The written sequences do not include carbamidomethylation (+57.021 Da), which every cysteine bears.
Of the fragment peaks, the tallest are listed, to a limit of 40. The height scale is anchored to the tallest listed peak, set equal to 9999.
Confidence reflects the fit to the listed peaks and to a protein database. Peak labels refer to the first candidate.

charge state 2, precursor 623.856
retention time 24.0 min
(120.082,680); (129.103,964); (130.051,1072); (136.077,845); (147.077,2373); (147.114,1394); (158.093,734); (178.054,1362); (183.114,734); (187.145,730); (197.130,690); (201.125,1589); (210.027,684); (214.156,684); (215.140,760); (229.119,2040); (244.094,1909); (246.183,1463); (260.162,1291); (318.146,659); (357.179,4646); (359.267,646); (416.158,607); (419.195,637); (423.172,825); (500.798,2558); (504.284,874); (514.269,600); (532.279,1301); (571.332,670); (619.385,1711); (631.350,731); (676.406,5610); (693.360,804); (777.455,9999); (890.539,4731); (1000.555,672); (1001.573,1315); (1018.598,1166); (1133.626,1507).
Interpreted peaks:
mz,ion
147.11,y1+ +K
246.18,y2+ +V
359.27,y3+ +I
619.39,y5+ +PY
676.41,y6+ +G
777.46,y7+ +T
890.54,y8+ +L
1018.60,y9+ +Q
1133.63,y10+ +D
229.12,b2+ +LD
357.18,b3+ +Q
129.10,y1-H2O+
1001.57,y9-NH3+
500.80,y9-H2O++
201.13,a2+
187.15,internal-LT-CO
197.13,internal-LT-H2O
215.14,internal-LT
244.09,internal-DQ
318.15,internal-GPY
419.20,internal-TGPY
136.08,immonium Y
Possible peptides: {"LDQLTGPYIVK": "near certain, 99%"}
Modified residues: none
Calculated monoisotopic mass: 1245.6969 Da
Share of listed intensity explained: 74%
Bond coverage: 9 of 10
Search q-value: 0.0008
Order not shown by the fragments: P7-Y8

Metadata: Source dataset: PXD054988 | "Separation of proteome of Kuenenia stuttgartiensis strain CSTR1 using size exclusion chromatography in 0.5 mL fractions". The sample analysed here came from Candidatus Kuenenia stuttgartensis. Proteins were subjected to digestion with trypsin. How were the spectra acquired? On Orbitrap Fusion, using HCD.